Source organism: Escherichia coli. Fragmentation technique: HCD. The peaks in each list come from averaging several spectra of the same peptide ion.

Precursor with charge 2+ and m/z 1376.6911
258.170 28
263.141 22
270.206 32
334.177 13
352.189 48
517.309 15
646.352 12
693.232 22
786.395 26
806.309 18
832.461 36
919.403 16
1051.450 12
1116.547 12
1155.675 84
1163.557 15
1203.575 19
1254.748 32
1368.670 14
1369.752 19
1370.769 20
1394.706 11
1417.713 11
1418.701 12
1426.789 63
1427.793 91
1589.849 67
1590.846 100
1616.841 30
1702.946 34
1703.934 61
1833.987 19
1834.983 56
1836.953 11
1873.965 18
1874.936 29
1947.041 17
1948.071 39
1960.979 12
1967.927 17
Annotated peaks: internal LYG 334.177 | y4 517.309 | y5 646.352 | b6 693.232 | b7 806.309 | y7 832.461 | b8 919.403 | y10 1155.675 | b10 1163.557 | y11 1254.748 | y12 1369.752 | y12 M+1 1370.769 | y13 1426.789 | y13 M+1 1427.793 | y14 1589.849 | y14 M+1 1590.846 | y15 1702.946 | y15 M+1 1703.934 | y16 1833.987 | y17 1947.041
First choice: FADDEDILMLYGDVPLISVETLQR [very strong]
Elemental formula: C123H194N28O41S; Backbone bonds with an ion: 12 of 23; Source protein: Bifunctional protein GlmU (glmU, P0ACC7); Location: 93-116; Organism: Escherichia coli